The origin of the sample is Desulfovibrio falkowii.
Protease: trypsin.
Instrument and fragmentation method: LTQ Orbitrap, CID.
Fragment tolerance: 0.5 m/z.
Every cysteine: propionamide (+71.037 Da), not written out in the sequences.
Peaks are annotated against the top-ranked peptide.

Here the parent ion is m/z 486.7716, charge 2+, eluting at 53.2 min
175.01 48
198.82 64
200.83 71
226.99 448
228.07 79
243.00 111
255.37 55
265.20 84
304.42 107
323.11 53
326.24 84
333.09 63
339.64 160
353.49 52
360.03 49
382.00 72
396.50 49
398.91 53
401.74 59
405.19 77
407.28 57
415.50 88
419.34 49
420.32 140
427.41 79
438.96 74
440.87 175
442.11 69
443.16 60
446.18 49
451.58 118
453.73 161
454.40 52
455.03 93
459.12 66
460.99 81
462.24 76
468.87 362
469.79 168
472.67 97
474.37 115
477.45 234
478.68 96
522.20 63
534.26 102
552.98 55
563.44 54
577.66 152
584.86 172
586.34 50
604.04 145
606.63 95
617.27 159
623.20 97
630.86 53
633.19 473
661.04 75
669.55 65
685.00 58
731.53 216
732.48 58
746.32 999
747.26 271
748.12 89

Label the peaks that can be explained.
175.01 y1 +R | 419.34 y3 +DE | 534.26 y4 +D | 633.19 y5 +V | 746.32 y6 +L | 226.99 b2 +IL | 747.26 y6 iso1

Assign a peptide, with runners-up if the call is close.
ILLVDDER
P(correct): 98%

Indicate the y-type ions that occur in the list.
y1, y3, y4, y5 and y6.

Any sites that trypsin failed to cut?
The peptide contains none.